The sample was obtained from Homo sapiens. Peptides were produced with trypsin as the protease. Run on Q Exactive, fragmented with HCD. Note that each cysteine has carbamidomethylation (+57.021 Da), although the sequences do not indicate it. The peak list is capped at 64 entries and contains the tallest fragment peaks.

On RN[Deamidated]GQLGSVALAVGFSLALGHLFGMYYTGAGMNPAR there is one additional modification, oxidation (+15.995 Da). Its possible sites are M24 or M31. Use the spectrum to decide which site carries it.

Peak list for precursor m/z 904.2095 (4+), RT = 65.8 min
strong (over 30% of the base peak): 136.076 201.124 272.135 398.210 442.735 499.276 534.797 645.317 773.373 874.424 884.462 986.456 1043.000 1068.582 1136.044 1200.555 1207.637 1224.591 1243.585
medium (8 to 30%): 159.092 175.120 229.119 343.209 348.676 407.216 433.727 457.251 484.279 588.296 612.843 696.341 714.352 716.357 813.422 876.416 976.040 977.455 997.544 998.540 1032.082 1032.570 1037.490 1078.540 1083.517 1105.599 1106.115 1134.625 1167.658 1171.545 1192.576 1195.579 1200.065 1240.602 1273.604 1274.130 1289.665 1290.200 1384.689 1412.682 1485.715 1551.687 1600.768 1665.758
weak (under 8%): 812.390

Fits M24, not M31: y6 at 645.317, y8 at 773.373 and y9 at 874.424. With the modification at M24, the peptide reads RN[Deamidated]GQLGSVALAVGFSLALGHLFGM[Oxidation]YYTGAGMNPAR.

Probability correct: 95%
Peak assignments: Y immonium = 136.076; y1 = 175.120; internal SL = 201.124; b2 = 272.135; y3 = 343.209; b7-H2O 2+ = 348.676; b8-H2O 2+ = 398.210; b8 2+ = 407.216; b9-H2O 2+ = 433.727; b9 2+ = 442.735; y4 = 457.251; b10 2+ = 499.276; b11 2+ = 534.797; y5 = 588.296; b13 2+ = 612.843; y6 = 645.317; b7-H2O = 696.341; b7 = 714.352; y7 = 716.357; y8 = 773.373; b8 = 813.422; y9 = 874.424; b9 = 884.462; y18-H2O 2+ = 977.455; y18 2+ = 986.456; b10 = 997.544; b10 iso1 = 998.540; b21 2+ = 1032.082; y10 = 1037.490; b11 = 1068.582; y20 2+ = 1078.540; b22 2+ = 1105.599; b12 = 1167.658; y22 2+ = 1195.579; y11 = 1200.555; b24 2+ = 1207.637; y24 2+ = 1273.604; y29-NH3 2+ = 1485.715; y14 = 1551.687; y15-CH4SO = 1600.768